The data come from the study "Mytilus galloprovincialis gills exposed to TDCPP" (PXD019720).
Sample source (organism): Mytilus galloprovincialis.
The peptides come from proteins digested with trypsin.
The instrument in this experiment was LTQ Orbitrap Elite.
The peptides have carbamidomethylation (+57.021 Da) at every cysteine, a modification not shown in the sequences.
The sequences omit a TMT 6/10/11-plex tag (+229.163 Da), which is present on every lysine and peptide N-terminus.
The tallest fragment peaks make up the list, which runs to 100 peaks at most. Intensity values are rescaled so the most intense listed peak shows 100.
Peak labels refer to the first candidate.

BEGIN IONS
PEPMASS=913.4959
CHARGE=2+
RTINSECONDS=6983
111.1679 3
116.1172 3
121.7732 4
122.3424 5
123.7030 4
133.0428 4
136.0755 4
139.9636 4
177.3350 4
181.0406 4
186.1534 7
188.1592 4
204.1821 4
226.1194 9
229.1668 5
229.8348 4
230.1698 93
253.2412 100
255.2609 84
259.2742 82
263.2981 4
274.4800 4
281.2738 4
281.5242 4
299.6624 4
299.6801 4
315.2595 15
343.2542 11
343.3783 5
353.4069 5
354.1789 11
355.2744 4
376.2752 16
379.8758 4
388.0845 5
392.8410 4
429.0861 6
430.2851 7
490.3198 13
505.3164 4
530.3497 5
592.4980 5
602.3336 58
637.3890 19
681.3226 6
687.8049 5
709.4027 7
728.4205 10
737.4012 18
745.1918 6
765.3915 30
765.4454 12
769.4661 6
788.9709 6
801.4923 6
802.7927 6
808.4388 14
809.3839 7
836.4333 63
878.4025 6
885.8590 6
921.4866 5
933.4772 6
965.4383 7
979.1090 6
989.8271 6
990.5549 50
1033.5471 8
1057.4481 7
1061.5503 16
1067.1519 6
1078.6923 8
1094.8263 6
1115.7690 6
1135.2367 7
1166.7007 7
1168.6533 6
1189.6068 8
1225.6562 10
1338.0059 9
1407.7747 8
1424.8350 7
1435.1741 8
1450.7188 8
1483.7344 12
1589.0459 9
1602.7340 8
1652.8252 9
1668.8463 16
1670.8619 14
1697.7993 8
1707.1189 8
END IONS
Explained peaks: y1 +K = 376.2752, y2 +N = 490.3198, y3 +F = 637.3890, y4 +Q = 765.4454, y6 +PQ = 990.5549, y11 = 1483.7344, b1 +I = 343.2542, b2 +S = 430.2851, b4 +GD = 602.3336, b5 +Y = 765.3915, b6 +A = 836.4333, b8 +PQ = 1061.5503, b9 +Q = 1189.6068, b11 +FN = 1450.7188, a1 = 315.2595, a5 = 737.4012, a6 = 808.4388, a8 = 1033.5471, int. PQQ = 354.1789, imm Y = 136.0755, tag ion = 230.1698
Proposed sequence: ISGDYAPQQFNK
Probability: 99%
Could also be: none
Elemental formula: C77[13C]8H130N18[15N]2O24
Precursor error: -0.2 ppm
Intensity explained: 42%
Source protein: Sperm microtubule inner protein 1 C-terminal domain-containing protein (MGAL_10B024071, A0A8B6G6D6)
Location: 68-79
Taxon: Mytilus galloprovincialis
Neutral mass: 1824.977 Da
Residues whose order the peaks leave open: G3-D4, P7-Q8